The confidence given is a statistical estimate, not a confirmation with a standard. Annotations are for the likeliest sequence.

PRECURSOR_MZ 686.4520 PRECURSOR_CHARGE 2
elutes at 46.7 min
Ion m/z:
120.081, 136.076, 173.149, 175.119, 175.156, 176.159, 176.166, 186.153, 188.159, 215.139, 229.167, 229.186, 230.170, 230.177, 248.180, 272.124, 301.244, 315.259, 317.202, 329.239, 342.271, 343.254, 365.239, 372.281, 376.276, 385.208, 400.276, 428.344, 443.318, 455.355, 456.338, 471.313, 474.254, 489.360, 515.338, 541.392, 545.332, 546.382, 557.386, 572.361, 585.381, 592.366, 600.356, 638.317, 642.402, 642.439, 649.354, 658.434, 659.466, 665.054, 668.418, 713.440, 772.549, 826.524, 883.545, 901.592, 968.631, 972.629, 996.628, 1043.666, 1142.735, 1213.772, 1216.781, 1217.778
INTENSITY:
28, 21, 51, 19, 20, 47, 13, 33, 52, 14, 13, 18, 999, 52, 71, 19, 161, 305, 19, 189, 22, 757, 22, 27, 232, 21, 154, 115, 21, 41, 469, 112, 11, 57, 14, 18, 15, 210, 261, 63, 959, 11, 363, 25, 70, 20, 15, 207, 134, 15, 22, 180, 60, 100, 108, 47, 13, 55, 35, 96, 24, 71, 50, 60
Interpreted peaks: tag ion (230.17), b4 (600.36), y1 (376.28), y3 (546.38), b1 (329.24), b5 (713.44), a1 (301.24), b2 (400.28), y4 (659.47), b3 (471.31), b7 (883.55), b6 (826.52), y8 (1043.67), a4 (572.36), y5 (772.55), y2 (489.36), y7 (972.63), y6 (901.59), b8 (996.63), a2 (372.28), a3 (443.32), internal-AAEI (385.21), y4-NH3 (642.44), internal-AAE (272.12), a8 (968.63)
Best match: [TMT6plex]-VAAEILGIK[TMT6plex]
P(correct): 99%
PTMs: a TMT 6/10/11-plex tag on the N-terminus and a TMT 6/10/11-plex tag on K9
Chemical formula: C58[13C]8H116N12[15N]2O16
Theoretical neutral mass: 1370.8903 Da
Precursor error: -0.6 ppm
Intensity explained: 46%
From protein: Ras-related protein Rab-28 (Rab28, P51158)
Position in protein: 173-181
Protein's organism: Rattus norvegicus
Precursor neutral mass: 1370.889 Da

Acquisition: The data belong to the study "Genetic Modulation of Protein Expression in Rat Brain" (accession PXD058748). The analysed material came from Rattus norvegicus. The sample: material: whole brain. Peptides were produced with trypsin as the protease. Spectra were recorded on Orbitrap Fusion using HCD fragmentation.